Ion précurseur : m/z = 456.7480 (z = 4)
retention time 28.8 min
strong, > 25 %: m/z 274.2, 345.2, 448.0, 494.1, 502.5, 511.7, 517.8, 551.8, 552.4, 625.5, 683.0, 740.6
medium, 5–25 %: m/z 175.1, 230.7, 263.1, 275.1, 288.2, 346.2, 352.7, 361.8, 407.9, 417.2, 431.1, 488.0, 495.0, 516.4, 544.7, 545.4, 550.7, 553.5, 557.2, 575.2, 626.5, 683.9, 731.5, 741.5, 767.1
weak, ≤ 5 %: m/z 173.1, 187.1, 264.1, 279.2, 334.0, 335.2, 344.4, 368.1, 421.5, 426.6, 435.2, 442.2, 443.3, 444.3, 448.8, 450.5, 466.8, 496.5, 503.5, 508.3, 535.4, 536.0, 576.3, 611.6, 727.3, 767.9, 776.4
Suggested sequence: LKLPEDHVVAFDDAVR [firm, 99%]
Molecular formula: C82H130N22O25
Bonds covered: 9 of 15
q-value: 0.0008
Measured neutral mass: 1822.963 Da
Interpreted peaks: 517.8 b14+++, 625.5 b11++, 494.1 b13+++, 274.2 y2, 551.8 b10++, 345.2 y3, 683.0 b12++, 740.6 b13++, 516.4 b9++, 575.2 y5, 230.7 y4++, 288.2 y5++, 175.1 y1, 417.2 b7++ or b11+++, 767.1 b14-H2O++, 557.2 y5-H2O, 442.2 y4-H2O, 496.5 y9++, 576.3 y5 13C, 466.8 b8++

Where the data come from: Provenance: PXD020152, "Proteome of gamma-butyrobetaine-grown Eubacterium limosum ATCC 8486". The sample derives from Eubacterium limosum. Cells lysed (RIPA, urea/thiourea), TCA precipitated, reduced, alkylated, trypsin digested; online 2D LC (high-pH C18 in 8 fractions, then low-pH C18) on Orbitrap Fusion, data-dependent MS/MS. Conditions of this sample: strain: ATCC 8486; genome: CP019962.1; material: cells; treatment: gamma-butyrobetaine as growth substrate; dose: 50 mM; medium: defined anaerobic low salt medium. Protein digestion was performed with trypsin. These spectra were measured on Orbitrap Fusion. Fragment m/z values are accurate only to about 0.5.